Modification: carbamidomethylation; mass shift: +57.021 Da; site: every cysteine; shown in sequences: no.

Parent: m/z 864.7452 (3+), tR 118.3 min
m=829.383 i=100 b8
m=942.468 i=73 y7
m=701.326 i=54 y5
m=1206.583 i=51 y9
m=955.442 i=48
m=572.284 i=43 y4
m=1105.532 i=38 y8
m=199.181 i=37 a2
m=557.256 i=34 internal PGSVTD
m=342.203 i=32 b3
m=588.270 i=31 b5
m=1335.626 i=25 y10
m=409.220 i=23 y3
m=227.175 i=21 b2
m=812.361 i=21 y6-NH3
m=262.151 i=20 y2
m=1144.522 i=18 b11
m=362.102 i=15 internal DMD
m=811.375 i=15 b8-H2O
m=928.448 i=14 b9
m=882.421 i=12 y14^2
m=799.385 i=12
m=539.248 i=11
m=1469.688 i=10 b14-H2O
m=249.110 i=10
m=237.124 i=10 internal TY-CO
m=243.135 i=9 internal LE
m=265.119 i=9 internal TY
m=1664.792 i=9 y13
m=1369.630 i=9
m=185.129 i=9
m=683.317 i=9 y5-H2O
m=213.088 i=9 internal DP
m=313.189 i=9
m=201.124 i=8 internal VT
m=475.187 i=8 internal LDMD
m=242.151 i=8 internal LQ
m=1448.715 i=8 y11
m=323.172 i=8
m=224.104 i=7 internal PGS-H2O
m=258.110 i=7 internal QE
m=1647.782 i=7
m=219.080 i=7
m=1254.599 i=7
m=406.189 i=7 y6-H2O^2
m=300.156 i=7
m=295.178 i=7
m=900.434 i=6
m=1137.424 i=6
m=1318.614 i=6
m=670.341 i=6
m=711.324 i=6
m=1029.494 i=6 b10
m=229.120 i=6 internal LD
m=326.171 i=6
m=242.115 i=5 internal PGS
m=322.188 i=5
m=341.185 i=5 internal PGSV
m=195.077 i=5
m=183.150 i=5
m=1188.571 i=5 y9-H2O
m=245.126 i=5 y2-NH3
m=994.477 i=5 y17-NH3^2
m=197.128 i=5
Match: LLDMDPGSVTDLETYLQEYFSR - confident
Modified residues: none
Formula: C115H174N26O40S
Theoretical neutral mass: 2591.2101 Da
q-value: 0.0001
Taxon: Chlamydomonas reinhardtii
Observed mass: 2591.214 Da

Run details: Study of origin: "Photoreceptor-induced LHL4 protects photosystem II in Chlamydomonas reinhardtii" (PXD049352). Derived from Chlamydomonas reinhardtii. Peptides were produced with trypsin as the protease. Source instrument: Orbitrap Exploris 480.